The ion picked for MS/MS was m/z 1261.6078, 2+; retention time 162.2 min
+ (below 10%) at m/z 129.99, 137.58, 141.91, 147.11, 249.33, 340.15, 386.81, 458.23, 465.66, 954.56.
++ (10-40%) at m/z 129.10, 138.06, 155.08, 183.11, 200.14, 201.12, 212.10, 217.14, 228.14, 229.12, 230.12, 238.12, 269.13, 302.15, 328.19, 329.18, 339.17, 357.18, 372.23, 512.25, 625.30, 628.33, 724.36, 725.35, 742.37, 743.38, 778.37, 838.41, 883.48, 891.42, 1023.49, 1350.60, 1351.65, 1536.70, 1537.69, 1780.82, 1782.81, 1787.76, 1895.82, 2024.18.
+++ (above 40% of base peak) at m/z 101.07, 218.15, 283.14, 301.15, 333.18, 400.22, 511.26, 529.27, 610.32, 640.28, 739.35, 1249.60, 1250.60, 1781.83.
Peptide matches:
* ATQVEVNPFGETPEGQVVC(+57.02)FDAK, 99%
PTMs: carbamidomethylation on C19 | Precursor mass error: +8.5 ppm | Explained intensity: 80% | Backbone bonds with an ion: 14 of 22 | Protein's organism: Homo sapiens | Observed mass: 2521.201 Da | Stretches of unproven order: A1-Q3, P8-F9, G10-T12, P13-E14, G15-Q16, C19-F20
Fragment ions: immonium Q = 101.07, y1-H2O = 129.10, y1 = 147.11, b2-H2O = 155.08, y2-H2O = 200.14, y2-NH3 = 201.12, internal NP = 212.10, y2 = 218.15, internal QV = 228.14, internal VE = 229.12, internal TQ = 230.12, b3-H2O = 283.14, b3 = 301.15, internal PFG = 302.15, internal VEV = 328.19, internal TQV = 329.18, y3 = 333.18, internal QVE-H2O = 339.17, internal QVE = 357.18, a4 = 372.23, b4 = 400.22, internal TQVE = 458.23, b5-H2O = 511.26, b5 = 529.27, b6-H2O = 610.32, y11++ = 625.30, b6 = 628.33, y5 = 640.28, b7-H2O = 724.36, b7-NH3 = 725.35, y6 = 739.35, b7 = 742.37, y7 = 838.41, y9 = 1023.49, y11 = 1249.60, y11 13C = 1250.60, y14 = 1536.70, y16 = 1780.82, y16 13C = 1781.83

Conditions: The sample was taken from Homo sapiens. Sample conditions: method: Q Exactive, LC-MS/MS. Ion dissociation was performed by HCD.